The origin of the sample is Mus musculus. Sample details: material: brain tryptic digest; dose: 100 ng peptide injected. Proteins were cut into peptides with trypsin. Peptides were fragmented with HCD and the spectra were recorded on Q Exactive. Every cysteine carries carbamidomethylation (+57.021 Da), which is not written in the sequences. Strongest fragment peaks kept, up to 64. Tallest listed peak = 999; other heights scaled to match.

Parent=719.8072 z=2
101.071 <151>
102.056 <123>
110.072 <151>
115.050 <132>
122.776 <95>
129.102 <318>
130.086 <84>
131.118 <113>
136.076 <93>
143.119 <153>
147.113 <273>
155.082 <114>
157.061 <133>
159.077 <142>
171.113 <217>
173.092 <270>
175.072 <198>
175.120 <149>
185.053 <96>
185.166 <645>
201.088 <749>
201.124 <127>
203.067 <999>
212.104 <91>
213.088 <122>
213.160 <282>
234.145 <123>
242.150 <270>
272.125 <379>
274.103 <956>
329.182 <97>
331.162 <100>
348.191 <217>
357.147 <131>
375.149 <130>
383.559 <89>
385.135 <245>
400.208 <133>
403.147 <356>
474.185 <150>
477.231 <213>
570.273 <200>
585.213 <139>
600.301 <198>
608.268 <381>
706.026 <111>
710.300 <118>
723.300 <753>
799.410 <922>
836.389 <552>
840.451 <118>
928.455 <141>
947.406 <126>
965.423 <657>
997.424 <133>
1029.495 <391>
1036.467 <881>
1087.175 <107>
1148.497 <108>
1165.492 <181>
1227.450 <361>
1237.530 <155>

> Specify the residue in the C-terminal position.
It is lysine (K).

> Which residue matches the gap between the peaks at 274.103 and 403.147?
Taking the difference yields 129.044, in agreement with glutamate (E), residue mass 129.043.

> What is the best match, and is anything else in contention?
- SDAEAEIDMENSK (99%)

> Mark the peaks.
102.056 -> immonium E; 129.102 -> y1-H2O; 130.086 -> y1-NH3; 147.113 -> y1; 173.092 -> internal AE-CO; 175.072 -> a2; 185.053 -> b2-H2O; 201.088 -> internal AE; 203.067 -> b2; 234.145 -> y2; 272.125 -> internal AEA; 274.103 -> b3; 331.162 -> y3-NH3; 348.191 -> y3; 375.149 -> a4; 385.135 -> b4-H2O; 403.147 -> b4; 474.185 -> b5; 477.231 -> y4; 585.213 -> b6-H2O; 608.268 -> y5; 723.300 -> y6; 836.389 -> y7; 947.406 -> y8-H2O; 965.423 -> y8; 1036.467 -> y9; 1165.492 -> y10

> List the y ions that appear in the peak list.
y1, y2, y3, y4, y5, y6, y7, y8, y9 and y10.

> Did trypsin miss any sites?
Missed sites: 0.